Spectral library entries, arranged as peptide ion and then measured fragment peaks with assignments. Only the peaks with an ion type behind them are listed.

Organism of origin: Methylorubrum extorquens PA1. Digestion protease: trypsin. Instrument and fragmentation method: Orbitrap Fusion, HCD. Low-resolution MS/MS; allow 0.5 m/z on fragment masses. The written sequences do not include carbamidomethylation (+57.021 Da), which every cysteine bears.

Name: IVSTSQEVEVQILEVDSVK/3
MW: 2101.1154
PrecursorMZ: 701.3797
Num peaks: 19
129.13 149 y1-H2O
185.21 391 a2
213.17 117 b2
333.20 174 y3
448.28 230 y4
547.43 327 y5
588.35 259 a6
676.41 584 y6
789.54 999 y7
790.50 152 y7 isotope
842.45 76 y15-H2O^2
844.55 141 b8
902.55 429 y8
903.67 197 y8 isotope
973.50 281 b9
974.34 101 b9 isotope
978.66 72 b18^2
1013.63 214 y9-NH3
1200.73 129 b11
How sure: 99%

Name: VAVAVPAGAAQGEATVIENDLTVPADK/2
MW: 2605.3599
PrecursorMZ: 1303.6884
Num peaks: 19
170.97 185 b2
242.20 129 a3
262.14 110 y2
270.12 311 b3
313.19 122 a4
333.25 27 y3
341.15 999 b4
412.27 111 a5 or y4-H2O
430.20 858 y4
431.21 112 y4 isotope
440.33 173 b5
529.26 43 y5
537.24 36 b6
1084.36 303 y22^2
1101.66 57 y10
1214.72 45 y11
1375.72 31 b16-NH3
1414.81 110 y13
1487.80 27 b17-H2O
How sure: 99%

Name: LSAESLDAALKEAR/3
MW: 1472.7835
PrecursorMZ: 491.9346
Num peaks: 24
173.05 772 a2
175.16 370 y1
183.19 221 b2-H2O
201.12 482 b2
246.19 336 y2
272.20 110 b3
375.26 271 y3
379.84 166 y7^2
383.19 97 b4-H2O
437.37 307 y8^2
460.31 279 a5
503.32 186 y4
537.39 705 y10^2
602.02 343 y11^2
616.31 375 y5
637.53 999 y12^2
681.12 695 y13^2
687.48 268 y6
758.49 456 y7
759.52 86 y7 isotope
873.55 465 y8
874.60 120 y8 isotope
986.65 182 y9
1073.68 210 y10
How sure: 99%

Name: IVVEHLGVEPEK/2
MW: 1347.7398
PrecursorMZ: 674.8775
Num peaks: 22
129.17 385 y1-H2O
147.20 276 y1
185.20 786 a2
213.15 919 b2
294.18 276 b3-H2O
312.29 430 b3
373.22 999 y3
454.79 869 y8^2
502.17 221 y4
519.48 248 y9^2
550.41 326 a5
568.75 706 y10^2
578.49 217 b5
658.37 840 y6
659.54 167 y6 isotope
771.39 360 y7
847.53 156 b8
908.67 570 y8
909.61 197 y8 isotope
1037.49 331 y9
1136.63 816 y10
1137.63 368 y10 isotope
How sure: 99%

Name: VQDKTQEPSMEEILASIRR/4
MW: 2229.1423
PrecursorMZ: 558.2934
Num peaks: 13
175.06 136 y1
228.20 103 b2
468.11 394 y12^3
479.54 139 y8^2
544.22 290 y9^2 or a5
584.36 68 y5-H2O
630.25 129 y16^3
652.85 170 y11^2
701.54 999 y12^2
766.28 238 y13^2
828.48 134 y7
830.19 121 y14^2
880.73 294 y15^2
How sure: 99%

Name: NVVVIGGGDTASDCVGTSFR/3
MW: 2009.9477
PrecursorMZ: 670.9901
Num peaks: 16
120.20 132 F immonium
175.13 100 y1
186.06 442 a2
214.07 217 b2
313.20 218 b3
409.22 145 y3
412.19 251 b4
525.17 327 b5
550.33 121 y10^2 or y5-NH3
567.28 999 y5
568.23 101 y5 isotope
666.52 184 y6
696.49 68 b8
1010.48 102 y9-H2O
1028.51 173 y9
1029.58 86 y9 isotope
How sure: 99%